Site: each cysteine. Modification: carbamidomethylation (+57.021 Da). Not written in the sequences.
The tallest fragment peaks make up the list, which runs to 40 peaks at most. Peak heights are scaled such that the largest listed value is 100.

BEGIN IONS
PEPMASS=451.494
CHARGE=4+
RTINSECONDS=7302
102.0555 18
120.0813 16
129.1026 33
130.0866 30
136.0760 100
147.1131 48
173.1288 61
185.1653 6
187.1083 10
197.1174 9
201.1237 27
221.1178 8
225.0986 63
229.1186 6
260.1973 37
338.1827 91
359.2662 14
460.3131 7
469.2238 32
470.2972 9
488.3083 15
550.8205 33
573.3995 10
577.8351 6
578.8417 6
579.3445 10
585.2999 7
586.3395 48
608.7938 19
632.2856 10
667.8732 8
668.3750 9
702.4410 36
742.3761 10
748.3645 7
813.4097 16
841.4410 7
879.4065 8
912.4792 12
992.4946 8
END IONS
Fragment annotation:
mz,ion
147.11,y_1
260.20,y_2
359.27,y_3
488.31,y_4
550.82,y_9^2+
586.34,y_10^2+
667.87,y_11^2+
225.10,b_2
338.18,b_3
469.22,b_4
632.29,b_5
608.79,b_10^2+
129.10,y_1-18
130.09,y_1-17
470.30,y_4-18
201.12,internal EV-28
229.12,internal EV
102.06,immonium E
136.08,immonium Y
668.38,y_11^2+ iso1
Best candidate: SHLMYAVREEVEVLK
ID confidence: 0.99
Alternatives: none
Modifications: none
Molecular formula: C80H131N21O24S
Matched intensity: 71%
Observed mass: 1801.947 Da

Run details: This sample is of Homo sapiens origin. Conditions of this sample: material: colorectal tissue, microdissected cells (FFPE); clinical group: cancer. The digestion used trypsin. Peptide fragmentation: HCD.